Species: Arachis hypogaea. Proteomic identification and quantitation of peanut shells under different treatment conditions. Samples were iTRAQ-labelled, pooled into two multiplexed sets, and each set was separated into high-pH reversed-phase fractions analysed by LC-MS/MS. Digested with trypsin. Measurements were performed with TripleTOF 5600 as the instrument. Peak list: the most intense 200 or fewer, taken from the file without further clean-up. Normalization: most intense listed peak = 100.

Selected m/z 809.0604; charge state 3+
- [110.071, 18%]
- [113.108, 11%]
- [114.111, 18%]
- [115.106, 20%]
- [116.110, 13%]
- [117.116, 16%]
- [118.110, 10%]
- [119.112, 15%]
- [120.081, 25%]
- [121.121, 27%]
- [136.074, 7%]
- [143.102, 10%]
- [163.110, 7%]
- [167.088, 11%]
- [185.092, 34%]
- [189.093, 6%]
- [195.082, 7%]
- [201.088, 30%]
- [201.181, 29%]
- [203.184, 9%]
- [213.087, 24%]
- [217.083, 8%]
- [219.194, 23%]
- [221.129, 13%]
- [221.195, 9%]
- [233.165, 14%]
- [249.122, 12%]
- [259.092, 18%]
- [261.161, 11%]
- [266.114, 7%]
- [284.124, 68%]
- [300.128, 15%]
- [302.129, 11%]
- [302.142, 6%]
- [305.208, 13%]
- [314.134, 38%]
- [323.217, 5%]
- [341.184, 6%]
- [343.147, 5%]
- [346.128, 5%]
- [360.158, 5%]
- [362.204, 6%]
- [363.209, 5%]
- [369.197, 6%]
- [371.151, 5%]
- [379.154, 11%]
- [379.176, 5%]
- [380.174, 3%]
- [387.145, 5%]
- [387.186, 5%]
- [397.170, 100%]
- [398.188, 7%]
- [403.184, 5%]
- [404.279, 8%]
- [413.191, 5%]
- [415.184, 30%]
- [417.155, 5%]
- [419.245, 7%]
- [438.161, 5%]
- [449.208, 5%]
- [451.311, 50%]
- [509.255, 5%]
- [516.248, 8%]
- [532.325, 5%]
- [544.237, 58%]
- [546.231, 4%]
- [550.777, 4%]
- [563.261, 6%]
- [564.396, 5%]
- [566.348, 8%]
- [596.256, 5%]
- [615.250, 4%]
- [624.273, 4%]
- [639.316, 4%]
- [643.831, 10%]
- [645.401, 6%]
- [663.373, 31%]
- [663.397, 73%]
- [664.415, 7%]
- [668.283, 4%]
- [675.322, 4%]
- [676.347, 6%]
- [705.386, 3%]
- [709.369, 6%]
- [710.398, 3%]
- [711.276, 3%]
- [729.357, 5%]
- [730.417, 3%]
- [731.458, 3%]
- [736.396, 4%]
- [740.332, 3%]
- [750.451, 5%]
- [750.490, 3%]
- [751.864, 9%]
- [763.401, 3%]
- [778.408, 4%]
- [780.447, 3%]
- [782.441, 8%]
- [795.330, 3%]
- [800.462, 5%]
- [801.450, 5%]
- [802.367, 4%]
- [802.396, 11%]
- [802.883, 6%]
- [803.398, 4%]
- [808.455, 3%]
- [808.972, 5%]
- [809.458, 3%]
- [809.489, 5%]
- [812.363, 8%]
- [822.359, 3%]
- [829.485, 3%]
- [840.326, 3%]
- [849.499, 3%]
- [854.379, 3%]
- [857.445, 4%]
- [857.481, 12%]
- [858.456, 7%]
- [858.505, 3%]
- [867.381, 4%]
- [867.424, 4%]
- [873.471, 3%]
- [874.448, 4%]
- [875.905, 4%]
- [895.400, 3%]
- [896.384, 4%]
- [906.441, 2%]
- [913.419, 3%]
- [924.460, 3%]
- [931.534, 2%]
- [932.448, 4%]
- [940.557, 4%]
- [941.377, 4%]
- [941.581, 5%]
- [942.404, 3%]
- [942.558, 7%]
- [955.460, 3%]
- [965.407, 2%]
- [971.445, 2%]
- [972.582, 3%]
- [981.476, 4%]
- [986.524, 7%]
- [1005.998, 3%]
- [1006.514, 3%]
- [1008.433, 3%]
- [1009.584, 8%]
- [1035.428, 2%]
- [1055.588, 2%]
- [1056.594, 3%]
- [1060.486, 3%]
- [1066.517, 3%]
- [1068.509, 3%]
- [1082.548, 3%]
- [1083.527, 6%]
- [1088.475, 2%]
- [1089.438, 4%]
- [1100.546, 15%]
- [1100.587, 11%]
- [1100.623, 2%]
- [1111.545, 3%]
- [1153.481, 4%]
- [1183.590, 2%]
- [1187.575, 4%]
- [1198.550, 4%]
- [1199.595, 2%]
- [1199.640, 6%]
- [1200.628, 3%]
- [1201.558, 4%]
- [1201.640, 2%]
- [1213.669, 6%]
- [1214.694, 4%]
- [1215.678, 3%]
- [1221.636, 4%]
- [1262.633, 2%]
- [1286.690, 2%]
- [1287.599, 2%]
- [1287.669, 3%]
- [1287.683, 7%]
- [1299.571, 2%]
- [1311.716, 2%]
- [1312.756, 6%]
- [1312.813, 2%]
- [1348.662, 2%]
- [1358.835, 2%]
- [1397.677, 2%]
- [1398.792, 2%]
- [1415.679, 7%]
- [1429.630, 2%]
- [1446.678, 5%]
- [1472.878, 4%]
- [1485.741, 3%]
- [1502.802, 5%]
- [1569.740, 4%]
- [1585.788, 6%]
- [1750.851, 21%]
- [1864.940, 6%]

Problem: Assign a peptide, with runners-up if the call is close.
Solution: (+42.01)-AAETFLFTSESVNEGHPDK(+304.21)
Match confidence: 99%

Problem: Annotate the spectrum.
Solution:
451.311	y1
566.348	y2
663.397	y3
800.462	y4
857.481	y5
986.524	y6
1100.546	y7
550.777	y7^2
1199.640	y8
643.831	y9^2
1415.679	y10
751.864	y11^2
802.396	y12^2
1750.851	y13
1005.998	y15^2
185.092	b2
314.134	b3
415.184	b4
675.322	b6
782.441	y4-H2O
1082.548	y7-H2O
1083.527	y7-NH3
1397.677	y10-H2O
1585.788	y12-H2O
867.424	y13-NH3^2
397.170	b4-H2O
544.237	b5-H2O
387.186	a4
201.088	AE internal
213.087	PD internal
217.083	SE internal
221.129	TF-CO internal
233.165	FL-CO internal
249.122	TF internal
261.161	FL internal
403.184	SESV internal
110.071	immonium H
113.108	tag reporter
114.111	tag reporter
115.106	tag reporter
116.110	tag reporter
117.116	tag reporter
118.110	tag reporter
119.112	tag reporter
121.121	tag reporter

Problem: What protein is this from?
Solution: S-adenosylmethionine synthase (Ahy_A01g000520, A0A445EKE3), residues 2 to 20.

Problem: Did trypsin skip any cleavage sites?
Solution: The peptide contains none.